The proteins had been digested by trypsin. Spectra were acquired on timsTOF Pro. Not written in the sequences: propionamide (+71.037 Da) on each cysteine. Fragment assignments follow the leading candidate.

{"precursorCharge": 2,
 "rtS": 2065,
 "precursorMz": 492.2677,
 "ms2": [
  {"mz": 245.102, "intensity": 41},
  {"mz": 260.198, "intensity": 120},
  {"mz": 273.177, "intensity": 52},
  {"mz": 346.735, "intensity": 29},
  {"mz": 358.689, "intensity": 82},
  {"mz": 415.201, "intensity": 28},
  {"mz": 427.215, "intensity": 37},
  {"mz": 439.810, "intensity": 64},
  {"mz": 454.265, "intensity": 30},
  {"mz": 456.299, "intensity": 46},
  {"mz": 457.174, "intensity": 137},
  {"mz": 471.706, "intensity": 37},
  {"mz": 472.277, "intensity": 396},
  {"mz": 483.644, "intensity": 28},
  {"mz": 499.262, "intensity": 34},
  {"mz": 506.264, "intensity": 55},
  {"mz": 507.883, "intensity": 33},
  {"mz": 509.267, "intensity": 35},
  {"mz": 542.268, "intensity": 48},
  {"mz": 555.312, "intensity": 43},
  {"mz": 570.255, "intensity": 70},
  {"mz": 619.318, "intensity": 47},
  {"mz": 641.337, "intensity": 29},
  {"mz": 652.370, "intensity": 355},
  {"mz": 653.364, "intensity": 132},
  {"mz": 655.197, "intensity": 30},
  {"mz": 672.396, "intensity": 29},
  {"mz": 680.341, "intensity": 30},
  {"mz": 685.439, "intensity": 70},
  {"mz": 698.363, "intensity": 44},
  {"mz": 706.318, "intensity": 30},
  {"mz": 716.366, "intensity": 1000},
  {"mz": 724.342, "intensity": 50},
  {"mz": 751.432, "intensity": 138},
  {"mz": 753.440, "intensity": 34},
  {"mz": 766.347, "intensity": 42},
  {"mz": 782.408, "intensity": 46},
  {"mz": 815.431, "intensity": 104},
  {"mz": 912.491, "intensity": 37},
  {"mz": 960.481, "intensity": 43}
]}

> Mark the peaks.
260.198 [y2 +LK], 472.277 [y4 +PD], 619.318 [y5 +M(+15.99)], 716.366 [y6 +P], 358.689 [y6++], 815.431 [y7 +V], 912.491 [y8 +P], 724.342 [b7], 454.265 [y4-H2O], 652.370 [y6-CH4SO], 698.363 [y6-H2O], 706.318 [b7-H2O], 457.174 [int(PM(+15.99)PD)]

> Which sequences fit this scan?
APVPM(+15.99)PDLK
Probability correct: 98%
Other candidates: none found

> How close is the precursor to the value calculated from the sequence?
Taking 492.2652 as the calculated m/z, the error equals +5.2 ppm.

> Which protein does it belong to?
Microtubule-associated protein tau (MAPT, P10636), residues 563 to 571.